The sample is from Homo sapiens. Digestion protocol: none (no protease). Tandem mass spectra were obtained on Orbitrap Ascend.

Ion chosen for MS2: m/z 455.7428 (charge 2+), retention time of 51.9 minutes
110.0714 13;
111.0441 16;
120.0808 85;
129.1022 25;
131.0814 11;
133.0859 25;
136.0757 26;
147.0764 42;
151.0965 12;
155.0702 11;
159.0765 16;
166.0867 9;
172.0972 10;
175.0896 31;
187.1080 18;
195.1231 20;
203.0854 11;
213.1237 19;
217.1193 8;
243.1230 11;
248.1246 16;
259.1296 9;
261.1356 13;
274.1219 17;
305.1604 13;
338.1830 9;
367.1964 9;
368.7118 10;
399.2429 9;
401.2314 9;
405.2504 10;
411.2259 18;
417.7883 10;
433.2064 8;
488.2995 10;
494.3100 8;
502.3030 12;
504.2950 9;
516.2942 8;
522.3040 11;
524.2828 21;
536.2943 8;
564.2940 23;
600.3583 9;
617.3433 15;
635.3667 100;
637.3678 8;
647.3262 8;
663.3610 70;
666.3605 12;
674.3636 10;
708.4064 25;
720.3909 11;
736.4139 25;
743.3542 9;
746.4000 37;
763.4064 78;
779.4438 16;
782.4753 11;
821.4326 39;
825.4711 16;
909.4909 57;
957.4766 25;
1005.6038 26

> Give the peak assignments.
147.08 (y2 +GA), 248.12 (y3 +T), 666.36 (y6 +RYV), 763.41 (y7 +P), 401.23 (b3 +FPR), 564.29 (b4 +Y), 663.36 (b5 +V), 821.43 (b7 +TG), 411.23 (b7++), 746.40 (b6-H2O), 635.37 (a5), 516.29 (PRYV internal), 617.34 (PRYVT internal), 674.36 (PRYVTG internal), 120.08 (imm. F), 136.08 (imm. Y)

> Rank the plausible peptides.
FPRYVTGA
Reliability: 99%